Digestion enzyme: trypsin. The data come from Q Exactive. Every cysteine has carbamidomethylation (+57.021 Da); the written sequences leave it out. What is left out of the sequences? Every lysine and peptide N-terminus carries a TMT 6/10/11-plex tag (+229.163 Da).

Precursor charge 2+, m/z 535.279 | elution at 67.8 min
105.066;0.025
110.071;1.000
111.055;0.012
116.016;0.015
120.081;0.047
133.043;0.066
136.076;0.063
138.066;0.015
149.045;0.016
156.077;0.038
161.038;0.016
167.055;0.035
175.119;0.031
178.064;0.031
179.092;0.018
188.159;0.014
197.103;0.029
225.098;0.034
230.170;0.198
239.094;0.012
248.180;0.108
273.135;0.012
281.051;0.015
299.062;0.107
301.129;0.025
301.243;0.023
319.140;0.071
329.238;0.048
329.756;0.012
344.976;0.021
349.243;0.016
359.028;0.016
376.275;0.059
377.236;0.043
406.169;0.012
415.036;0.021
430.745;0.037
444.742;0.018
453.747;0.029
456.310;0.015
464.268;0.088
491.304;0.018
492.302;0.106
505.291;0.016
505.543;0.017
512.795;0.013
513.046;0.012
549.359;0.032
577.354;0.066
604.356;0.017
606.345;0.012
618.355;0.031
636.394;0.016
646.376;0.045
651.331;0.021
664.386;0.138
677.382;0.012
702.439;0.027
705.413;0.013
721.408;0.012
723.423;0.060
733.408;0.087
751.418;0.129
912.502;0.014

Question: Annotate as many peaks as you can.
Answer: 319.140 (y2 +HY); 406.169 (y3 +S); 377.236 (b1 +F); 464.268 (b2 +S); 577.354 (b3 +I); 664.386 (b4 +S); 751.418 (b5 +S); 444.742 (b6 2+ +H); 301.129 (y2-H2O); 646.376 (b4-H2O); 733.408 (b5-H2O); 349.243 (a1); 549.359 (a3); 636.394 (a4); 723.423 (a5); 197.103 (SH-CO internal); 225.098 (SH internal); 110.071 (imm H); 120.081 (imm F); 136.076 (imm Y); 230.170 (intact tag)

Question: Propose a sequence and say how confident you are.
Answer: FSISSHY (prob. 98%)

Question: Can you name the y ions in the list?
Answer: y2 and y3.

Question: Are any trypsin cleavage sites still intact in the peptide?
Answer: None present.

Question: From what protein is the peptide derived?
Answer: Serpin A3-7 (SERPINA3-7, A2I7N3), residues 312 to 318 (other genes whose proteins hold it: 2).